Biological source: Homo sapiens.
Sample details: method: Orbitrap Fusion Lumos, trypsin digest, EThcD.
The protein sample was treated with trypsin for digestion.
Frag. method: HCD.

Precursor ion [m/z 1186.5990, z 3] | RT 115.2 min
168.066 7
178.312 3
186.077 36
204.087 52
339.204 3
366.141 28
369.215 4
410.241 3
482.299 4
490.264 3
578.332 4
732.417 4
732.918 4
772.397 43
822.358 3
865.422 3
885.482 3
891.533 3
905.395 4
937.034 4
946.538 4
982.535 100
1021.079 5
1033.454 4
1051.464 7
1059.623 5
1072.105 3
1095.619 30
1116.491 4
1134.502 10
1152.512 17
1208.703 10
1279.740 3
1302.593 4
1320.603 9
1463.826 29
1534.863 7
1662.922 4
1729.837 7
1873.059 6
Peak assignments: -
Top candidate: none found
Neutral mass: 3556.775 Da